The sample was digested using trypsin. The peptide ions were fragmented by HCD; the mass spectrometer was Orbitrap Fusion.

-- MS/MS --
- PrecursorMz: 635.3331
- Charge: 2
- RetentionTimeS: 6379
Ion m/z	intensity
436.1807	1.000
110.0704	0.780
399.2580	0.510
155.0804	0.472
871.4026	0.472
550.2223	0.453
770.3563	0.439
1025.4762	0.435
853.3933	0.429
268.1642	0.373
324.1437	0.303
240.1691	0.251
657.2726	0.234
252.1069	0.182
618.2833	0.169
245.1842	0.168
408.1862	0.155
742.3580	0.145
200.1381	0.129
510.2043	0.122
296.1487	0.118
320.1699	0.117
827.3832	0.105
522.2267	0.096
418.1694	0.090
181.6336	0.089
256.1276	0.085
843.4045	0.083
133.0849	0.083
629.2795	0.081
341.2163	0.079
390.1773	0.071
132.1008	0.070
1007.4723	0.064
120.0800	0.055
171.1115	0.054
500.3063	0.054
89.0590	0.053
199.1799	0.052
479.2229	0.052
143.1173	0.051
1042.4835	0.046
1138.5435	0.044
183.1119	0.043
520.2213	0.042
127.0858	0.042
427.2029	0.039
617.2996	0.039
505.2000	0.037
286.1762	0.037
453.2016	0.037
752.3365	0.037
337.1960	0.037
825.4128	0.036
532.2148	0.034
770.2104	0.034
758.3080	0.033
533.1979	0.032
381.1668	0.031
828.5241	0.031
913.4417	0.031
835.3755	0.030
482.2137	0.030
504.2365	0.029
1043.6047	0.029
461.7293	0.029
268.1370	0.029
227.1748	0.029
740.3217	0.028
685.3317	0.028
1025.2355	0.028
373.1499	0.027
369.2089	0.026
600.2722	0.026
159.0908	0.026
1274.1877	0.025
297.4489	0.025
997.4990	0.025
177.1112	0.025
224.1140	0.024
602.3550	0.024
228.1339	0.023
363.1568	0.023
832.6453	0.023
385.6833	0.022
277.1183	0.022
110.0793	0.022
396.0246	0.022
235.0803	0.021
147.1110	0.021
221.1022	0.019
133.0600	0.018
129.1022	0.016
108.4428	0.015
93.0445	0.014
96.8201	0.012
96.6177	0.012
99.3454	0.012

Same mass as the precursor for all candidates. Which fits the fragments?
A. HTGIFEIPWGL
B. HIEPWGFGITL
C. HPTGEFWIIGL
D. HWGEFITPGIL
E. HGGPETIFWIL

D, namely HWGEFITPGIL. Tally of matched b and y ions: 2 for A, 1 for B, 2 for C, 12 for D and 4 for E.

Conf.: 99%
Ions assigned: 132.10 (y1); 245.18 (y2); 399.26 (y4); 500.31 (y5); 324.14 (b2); 381.17 (b3); 510.20 (b4); 657.27 (b5); 770.36 (b6); 385.68 (b6++); 871.40 (b7); 1025.48 (b9); 227.17 (y2-H2O); 363.16 (b3-H2O); 853.39 (b7-H2O); 427.20 (b7-H2O++); 1007.47 (b9-H2O); 504.24 (b9-H2O++); 296.15 (a2); 482.21 (a4); 629.28 (a5); 742.36 (a6); 843.40 (a7); 127.09 (int(PG-CO)); 143.12 (int(GI-CO)); 155.08 (int(PG)); 171.11 (int(GI)); 256.13 (int(TPG)); 268.16 (int(PGI)); 277.12 (int(EF)); 369.21 (int(ITPG)); 373.15 (int(WGE)); 110.07 (imm H); 120.08 (imm F); 159.09 (imm W)